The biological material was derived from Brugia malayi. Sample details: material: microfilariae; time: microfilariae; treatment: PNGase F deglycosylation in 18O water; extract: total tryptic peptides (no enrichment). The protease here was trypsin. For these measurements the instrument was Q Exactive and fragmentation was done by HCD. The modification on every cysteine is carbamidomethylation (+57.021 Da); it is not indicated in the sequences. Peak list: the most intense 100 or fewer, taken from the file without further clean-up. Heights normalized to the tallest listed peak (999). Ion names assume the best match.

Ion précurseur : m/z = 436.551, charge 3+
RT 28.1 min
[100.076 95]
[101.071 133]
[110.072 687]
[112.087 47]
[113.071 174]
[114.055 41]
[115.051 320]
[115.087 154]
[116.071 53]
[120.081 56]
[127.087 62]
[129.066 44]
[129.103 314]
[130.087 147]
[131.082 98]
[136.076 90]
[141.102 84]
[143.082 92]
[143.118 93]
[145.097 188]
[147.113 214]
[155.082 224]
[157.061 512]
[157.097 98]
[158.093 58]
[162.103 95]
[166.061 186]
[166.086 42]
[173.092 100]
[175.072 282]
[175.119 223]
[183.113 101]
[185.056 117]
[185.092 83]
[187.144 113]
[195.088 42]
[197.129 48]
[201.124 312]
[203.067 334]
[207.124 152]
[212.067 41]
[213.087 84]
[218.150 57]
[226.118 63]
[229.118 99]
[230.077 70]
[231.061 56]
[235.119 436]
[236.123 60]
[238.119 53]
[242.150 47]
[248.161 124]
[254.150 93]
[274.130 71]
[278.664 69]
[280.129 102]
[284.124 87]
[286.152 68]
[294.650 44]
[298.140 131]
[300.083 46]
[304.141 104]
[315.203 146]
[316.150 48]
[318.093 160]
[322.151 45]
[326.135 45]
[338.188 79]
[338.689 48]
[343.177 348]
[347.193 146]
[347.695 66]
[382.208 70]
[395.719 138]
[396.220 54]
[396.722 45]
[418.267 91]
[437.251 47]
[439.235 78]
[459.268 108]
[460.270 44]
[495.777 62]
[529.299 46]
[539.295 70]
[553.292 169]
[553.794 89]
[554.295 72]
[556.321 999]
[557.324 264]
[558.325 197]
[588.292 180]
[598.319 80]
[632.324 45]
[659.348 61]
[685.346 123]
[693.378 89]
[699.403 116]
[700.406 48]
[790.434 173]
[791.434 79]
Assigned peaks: y(1) (175.119); y(4) (459.268); y(5) (556.321); y(5)(2+) (278.664); y(6) (693.378); y(6)(2+) (347.193); y(7) (790.434); y(7)(2+) (395.719); y(8)(2+) (439.235); y(9)(2+) (495.777); y(10)(2+) (553.292); b(2) (203.067); b(3) (318.093); y(1)-NH3 (158.093); y(2)-NH3 (286.152); y(5)-NH3 (539.295); b(2)-H2O (185.056); b(3)-H2O (300.083); a(2) (175.072); int(PGV) (254.150); int(DLS-H2O) (298.140); int(SPH-H2O) (304.141); int(DLS) (316.150); int(SPH) (322.151); int(PGVQ) (382.208); imm(Q) (101.071); imm(H) (110.072); imm(R-NH3) (112.087); y(6)(2+) iso1 (347.695); y(7)(2+) iso1 (396.220); y(7)(2+) iso2 (396.722); y(4) iso1 (460.270); y(10)(2+) iso1 (553.794); y(10)(2+) iso2 (554.295); y(5) iso1 (557.324); y(5) iso2 (558.325); y(7) iso1 (791.434)
Possible sequences: {"SDDLSPHPGVQR": "confident"}
Calculated mass: 1306.6266 Da; Bond coverage: 8 of 11; Protein: Bm5116 (Bm1_29220, A0A0K0JHL4); Position in protein: 73-84; Taxon: Brugia malayi; Precursor neutral mass: 1306.631 Da; Order not shown by the fragments: S1-D2, G9-Q11